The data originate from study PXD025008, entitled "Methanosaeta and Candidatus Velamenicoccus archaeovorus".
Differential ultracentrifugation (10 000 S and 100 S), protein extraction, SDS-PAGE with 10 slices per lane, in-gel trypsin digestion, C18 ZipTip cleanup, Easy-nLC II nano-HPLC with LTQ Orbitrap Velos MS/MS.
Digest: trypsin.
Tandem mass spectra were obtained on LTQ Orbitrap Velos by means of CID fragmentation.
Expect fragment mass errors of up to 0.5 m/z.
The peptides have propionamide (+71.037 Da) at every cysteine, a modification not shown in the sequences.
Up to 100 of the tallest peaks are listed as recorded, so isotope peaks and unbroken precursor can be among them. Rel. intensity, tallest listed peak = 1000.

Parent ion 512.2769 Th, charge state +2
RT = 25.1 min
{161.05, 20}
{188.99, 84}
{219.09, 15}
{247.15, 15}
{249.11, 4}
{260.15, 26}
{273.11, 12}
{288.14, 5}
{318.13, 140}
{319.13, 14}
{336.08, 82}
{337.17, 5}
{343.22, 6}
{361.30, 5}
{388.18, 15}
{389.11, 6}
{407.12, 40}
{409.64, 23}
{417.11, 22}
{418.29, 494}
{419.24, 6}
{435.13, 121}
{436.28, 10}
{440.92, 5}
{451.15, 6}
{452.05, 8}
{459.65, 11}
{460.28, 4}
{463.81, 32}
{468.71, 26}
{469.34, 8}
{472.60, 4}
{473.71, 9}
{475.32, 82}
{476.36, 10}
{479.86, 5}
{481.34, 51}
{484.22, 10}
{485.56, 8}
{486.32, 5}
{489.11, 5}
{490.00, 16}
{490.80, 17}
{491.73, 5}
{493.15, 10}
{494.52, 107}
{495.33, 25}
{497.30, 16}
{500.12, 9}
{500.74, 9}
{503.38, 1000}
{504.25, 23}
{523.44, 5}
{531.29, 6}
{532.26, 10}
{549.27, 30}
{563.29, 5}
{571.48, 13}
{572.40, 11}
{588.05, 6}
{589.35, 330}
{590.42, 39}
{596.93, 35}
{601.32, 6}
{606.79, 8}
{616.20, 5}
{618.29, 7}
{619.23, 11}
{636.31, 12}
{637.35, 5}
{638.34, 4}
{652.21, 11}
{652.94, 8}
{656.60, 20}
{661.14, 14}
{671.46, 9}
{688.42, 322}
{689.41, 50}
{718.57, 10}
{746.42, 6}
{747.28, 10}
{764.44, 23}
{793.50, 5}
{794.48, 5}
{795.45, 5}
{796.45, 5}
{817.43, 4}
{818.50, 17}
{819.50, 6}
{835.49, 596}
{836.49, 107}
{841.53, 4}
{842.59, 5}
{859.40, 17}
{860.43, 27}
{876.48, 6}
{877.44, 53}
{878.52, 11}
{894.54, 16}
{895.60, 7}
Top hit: STFVNSQLK
Match probability: 0.99
Molecular formula: C45H74N12O15; Calculated mass: 1022.5397 Da; Precursor mass error: -0.4 ppm; Matched intensity: 80%; Cleavages seen: 7 of 8; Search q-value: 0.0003; Precursor neutral mass: 1022.539 Da; Residues the ladder does not order: S6-Q7
Labelled peaks: 503.38: parent-H2O^2 | 835.49: y7 | 418.29: y7^2 | 589.35: y5 | 688.42: y6 | 318.13: b3-H2O | 435.13: b4 | 836.49: y7+i | 188.99: b2 | 336.08: b3 | 475.32: y4 | 877.44: b8 | 689.41: y6+i | 590.42: y5+i | 549.27: b5 | 860.43: b8-NH3 | 468.71: y8^2 | 260.15: y2 | 764.44: b7 | 417.11: b4-H2O | 878.52: b8+i | 436.28: b4+i | 476.36: y4+i